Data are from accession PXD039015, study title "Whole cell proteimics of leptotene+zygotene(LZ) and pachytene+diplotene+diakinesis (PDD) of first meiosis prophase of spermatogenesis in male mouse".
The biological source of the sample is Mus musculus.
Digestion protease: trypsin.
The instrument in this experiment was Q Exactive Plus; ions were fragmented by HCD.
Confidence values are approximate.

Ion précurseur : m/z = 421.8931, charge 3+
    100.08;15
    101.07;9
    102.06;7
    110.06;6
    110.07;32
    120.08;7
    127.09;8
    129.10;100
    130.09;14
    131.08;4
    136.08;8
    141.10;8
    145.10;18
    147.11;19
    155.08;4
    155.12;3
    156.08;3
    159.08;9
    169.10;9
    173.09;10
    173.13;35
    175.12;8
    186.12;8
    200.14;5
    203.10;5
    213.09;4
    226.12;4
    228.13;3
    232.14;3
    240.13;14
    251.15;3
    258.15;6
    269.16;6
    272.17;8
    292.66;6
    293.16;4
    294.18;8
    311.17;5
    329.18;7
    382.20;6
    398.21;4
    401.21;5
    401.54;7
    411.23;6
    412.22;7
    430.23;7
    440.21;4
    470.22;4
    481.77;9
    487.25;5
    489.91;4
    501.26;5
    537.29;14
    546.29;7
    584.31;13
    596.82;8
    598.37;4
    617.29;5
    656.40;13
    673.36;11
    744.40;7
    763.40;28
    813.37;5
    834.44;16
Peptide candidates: {"ATEKAPEDKFK": "99%"}
Formula: C56H90N14O19
Calculated monoisotopic mass: 1262.6507 Da
Precursor mass error: +5.4 ppm
Bond coverage: 8 of 10
Identified fragments: Imm-E at 102.06; Imm-F at 120.08; y1-H2O at 129.10; y1-NH3 at 130.09; a2 at 145.10; y1 at 147.11; b2-H2O at 155.08; b2 at 173.09; y4++ at 269.16; y2 at 294.18; internal EKA-H2O at 311.17; internal EKA at 329.18; y6++ at 382.20; y10+++ at 398.21; b4-H2O at 412.22; b4 at 430.23; internal PEDK at 470.22; y8++ at 481.77; b5 at 501.26; y9++ at 546.29; y10++ at 596.82; internal PEDKF at 617.29; y6 at 763.40; y7 at 834.44